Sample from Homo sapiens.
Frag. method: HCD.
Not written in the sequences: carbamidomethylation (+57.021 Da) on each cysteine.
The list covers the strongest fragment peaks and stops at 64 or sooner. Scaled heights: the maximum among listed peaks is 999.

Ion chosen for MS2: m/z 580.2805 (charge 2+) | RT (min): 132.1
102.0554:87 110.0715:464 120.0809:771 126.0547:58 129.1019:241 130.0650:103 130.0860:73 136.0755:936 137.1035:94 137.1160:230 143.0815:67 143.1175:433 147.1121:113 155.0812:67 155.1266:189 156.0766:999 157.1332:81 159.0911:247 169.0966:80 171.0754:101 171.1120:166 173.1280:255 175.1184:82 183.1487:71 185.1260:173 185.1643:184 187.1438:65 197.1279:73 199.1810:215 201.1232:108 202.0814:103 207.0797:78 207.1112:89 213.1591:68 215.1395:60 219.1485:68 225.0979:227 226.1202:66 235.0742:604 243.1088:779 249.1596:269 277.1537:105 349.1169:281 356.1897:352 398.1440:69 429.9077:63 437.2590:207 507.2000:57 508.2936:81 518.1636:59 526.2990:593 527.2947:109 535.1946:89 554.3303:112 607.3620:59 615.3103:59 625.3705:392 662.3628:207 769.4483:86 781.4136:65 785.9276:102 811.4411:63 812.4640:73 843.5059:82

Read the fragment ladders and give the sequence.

A precursor at m/z 580.2805 with charge 2+ means a neutral mass of 1158.546 Da.

y ions in order from the C-terminus, measured from water plus a proton (19.018):
y1 156.0766: +137.0588 = H
y2 243.1088: +87.0322 = S
y3 356.1897: +113.0809 = L/I
y5 526.2990: +170.1093 = maybe A + V, or G + L/I; order not shown
y6 625.3705: +99.0715 = V
y7 811.4411: +186.0706 = W
Remaining mass between the last y ion and MH+: 348.11 = a gap that this step does not resolve

b ladder, starting at 1.007 for a proton, read from the N-terminus:
b2 235.0742: +234.0669 = maybe M(+15.99) + S; order not shown
b3 349.1169: +114.0427 = N
b4 535.1946: +186.0777 = W

These steps get as far as [234.0669]NWV[170.1093]LSH, leaving the gaps open. I and L are not distinguished.

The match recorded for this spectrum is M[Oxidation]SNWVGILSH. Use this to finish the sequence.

The gap of 234.0669 is M[Oxidation]S, calculated 234.067.
The gap of 170.1093 is GI, calculated 170.106.
Calculated mass 1158.549 Da; observed 1158.546 Da.

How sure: firm, 99%
Assigned peaks:
156.0766,y1
243.1088,y2
235.0742,b2
526.2990,y5
110.0715,imm(H)
143.1175,int(GI-CO)
625.3705,y6
356.1897,y3
349.1169,b3
173.1280,int(LS-CO)
159.0911,imm(W)
225.0979,y2-H2O
171.1120,int(GI)
201.1232,int(LS)
202.0814,int(SN)
171.0754,b2-CH4SO
535.1946,b4
508.2936,y5-H2O
207.0797,a2
811.4411,y7
607.3620,y6-H2O
518.1636,b4-NH3
507.2000,a4